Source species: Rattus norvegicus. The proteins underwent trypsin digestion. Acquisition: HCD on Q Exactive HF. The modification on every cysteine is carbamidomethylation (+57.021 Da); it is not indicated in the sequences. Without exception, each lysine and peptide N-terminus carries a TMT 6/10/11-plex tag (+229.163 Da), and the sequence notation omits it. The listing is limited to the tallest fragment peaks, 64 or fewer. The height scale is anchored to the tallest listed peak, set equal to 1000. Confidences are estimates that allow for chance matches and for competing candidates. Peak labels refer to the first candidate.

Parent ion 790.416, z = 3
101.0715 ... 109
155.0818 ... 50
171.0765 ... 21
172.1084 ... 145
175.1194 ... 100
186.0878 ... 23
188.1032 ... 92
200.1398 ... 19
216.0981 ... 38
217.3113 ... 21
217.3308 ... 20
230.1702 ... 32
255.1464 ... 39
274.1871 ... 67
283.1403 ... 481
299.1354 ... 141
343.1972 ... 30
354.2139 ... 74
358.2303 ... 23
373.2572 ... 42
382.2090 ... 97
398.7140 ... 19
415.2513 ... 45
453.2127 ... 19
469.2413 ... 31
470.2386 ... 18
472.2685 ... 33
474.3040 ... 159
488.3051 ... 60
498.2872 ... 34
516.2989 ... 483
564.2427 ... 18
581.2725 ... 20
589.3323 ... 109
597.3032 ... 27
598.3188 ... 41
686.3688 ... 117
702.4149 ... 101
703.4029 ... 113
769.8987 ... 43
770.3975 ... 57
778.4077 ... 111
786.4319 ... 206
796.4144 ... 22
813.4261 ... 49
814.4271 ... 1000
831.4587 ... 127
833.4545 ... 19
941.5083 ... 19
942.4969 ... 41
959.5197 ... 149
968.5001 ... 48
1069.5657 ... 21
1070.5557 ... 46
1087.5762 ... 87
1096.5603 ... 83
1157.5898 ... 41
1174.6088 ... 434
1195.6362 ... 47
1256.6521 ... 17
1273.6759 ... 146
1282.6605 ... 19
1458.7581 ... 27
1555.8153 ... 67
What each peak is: 175.1194 is y1 | 274.1871 is y2 | 373.2572 is y3 | 474.3040 is y4 | 589.3323 is y5 | 702.4149 is y6 | 831.4587 is y7 | 959.5197 is y8 | 1087.5762 is y9 | 1174.6088 is y10 | 1273.6759 is y11 | 1458.7581 is y13 | 1555.8153 is y14 | 778.4077 is y14++ | 358.2303 is b2 | 415.2513 is b3 | 516.2989 is b4 | 686.3688 is b6 | 814.4271 is b7 | 968.5001 is b9 | 1096.5603 is b10 | 1195.6362 is b11 | 1282.6605 is b12 | 343.1972 is y6-NH3++ | 941.5083 is y8-H2O | 942.4969 is y8-NH3 | 1069.5657 is y9-H2O | 1070.5557 is y9-NH3 | 1157.5898 is y10-NH3 | 1256.6521 is y11-NH3 | 769.8987 is y14-NH3++ | 498.2872 is b4-H2O | 796.4144 is b7-H2O | 488.3051 is a4 | 786.4319 is a7 | 155.0818 is internal PG | 171.0765 is internal P[+15.9949]G | 186.0878 is internal GQ | 188.1032 is internal SQ-CO | 216.0981 is internal SQ | 283.1403 is internal GQP | 299.1354 is internal P[+15.9949]GQ | 382.2090 is internal PGQV | 453.2127 is internal P[+15.9949]GQPG | 469.2413 is internal PGQVS | 581.2725 is internal P[+15.9949]GQPGQ | 597.3032 is internal PGQVSQ | 101.0715 is imm(Q) | 230.1702 is tag ion | 770.3975 is y14-NH3++ isotope
Candidate: GAGTP[+15.9949]GQPGQVSQQELDTVVR
How sure: 75%
Other contenders: something unlisted (25%)
Neutral mass: 2368.226 Da